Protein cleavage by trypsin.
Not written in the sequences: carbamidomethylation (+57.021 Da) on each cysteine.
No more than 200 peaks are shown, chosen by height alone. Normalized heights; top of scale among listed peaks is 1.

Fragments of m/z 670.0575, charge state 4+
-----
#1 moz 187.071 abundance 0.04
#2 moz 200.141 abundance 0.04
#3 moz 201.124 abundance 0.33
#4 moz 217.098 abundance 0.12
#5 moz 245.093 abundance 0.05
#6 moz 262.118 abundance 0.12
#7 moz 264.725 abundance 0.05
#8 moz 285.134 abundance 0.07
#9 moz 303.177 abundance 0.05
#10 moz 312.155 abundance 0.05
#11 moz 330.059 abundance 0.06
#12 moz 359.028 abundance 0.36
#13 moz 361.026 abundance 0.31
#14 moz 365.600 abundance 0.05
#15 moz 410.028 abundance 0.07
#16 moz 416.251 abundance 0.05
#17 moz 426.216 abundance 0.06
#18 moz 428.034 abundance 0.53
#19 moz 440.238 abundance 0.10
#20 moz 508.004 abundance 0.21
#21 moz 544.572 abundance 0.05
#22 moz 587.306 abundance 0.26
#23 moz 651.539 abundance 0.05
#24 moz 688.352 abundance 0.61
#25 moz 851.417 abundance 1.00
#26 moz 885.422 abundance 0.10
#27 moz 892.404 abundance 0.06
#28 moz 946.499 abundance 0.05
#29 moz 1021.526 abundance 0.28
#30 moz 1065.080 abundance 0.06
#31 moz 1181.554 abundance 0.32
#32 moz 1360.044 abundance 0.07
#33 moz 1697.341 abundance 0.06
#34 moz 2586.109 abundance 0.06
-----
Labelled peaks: 303.177 y2, 440.238 y3, 587.306 y4, 688.352 y5, 851.417 y6, 426.216 y6++, 1021.526 y8, 1181.554 y9, 262.118 b2, 946.499 y7-H2O, 245.093 b2-NH3, 187.071 int. GE, 285.134 int. HF
Candidates: {"FNTGEAVHFFCSVCGIYTFHQR": 0.90}
Calculated mass: 2676.2002 Da | Share of listed intensity explained: 52% | Cleavages seen: 8 of 21